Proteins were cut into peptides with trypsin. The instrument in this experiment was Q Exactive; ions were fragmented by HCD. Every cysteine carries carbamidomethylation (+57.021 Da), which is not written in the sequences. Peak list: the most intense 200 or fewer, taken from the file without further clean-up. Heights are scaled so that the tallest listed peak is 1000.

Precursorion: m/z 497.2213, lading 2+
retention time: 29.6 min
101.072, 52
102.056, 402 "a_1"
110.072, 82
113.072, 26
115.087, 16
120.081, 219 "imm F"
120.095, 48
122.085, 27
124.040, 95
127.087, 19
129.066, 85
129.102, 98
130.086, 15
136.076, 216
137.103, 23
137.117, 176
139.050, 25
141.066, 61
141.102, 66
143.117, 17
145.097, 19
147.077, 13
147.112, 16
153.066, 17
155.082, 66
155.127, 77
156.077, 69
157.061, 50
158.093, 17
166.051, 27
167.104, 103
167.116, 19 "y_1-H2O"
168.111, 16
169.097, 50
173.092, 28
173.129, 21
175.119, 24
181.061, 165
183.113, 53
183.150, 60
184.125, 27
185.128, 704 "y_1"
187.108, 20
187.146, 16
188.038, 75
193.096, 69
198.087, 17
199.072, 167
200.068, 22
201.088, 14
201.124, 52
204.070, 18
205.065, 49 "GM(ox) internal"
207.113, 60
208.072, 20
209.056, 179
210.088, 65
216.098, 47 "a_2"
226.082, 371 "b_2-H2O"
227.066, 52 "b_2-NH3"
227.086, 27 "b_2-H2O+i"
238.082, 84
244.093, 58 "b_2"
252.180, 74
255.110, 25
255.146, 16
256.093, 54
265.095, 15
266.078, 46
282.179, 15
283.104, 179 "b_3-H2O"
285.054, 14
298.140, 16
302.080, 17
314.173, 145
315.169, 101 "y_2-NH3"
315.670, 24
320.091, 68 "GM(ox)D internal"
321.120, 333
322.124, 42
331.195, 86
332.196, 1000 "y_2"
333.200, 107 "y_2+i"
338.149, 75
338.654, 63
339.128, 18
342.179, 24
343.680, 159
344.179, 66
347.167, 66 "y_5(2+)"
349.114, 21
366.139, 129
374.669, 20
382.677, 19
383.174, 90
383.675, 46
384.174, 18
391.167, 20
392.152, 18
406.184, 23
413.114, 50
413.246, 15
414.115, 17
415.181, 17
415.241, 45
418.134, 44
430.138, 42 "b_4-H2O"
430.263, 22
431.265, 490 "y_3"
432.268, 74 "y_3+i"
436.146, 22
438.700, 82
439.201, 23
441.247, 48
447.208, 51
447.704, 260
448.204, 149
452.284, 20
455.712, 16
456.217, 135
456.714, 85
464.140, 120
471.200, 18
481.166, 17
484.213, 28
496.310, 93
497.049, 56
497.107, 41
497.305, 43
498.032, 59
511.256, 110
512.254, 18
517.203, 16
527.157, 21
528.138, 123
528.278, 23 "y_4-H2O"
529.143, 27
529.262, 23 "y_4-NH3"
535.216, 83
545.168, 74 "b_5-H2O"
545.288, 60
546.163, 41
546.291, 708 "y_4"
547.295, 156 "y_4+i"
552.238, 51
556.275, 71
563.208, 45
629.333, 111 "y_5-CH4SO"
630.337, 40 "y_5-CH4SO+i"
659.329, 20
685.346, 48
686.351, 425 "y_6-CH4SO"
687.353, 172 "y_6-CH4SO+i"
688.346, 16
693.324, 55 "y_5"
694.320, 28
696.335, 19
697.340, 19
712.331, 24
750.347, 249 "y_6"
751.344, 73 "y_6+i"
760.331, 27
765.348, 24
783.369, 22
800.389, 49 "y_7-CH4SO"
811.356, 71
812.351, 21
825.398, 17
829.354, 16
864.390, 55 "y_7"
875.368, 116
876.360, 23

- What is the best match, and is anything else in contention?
  ENGM(ox)DVFR(+10)
Estimated probability: 99%
Lower-ranked matches: none

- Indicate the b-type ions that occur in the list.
  b2.

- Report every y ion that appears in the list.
  y1, y2, y3, y4, y5, y6 and y7.

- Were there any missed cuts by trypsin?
  No, none.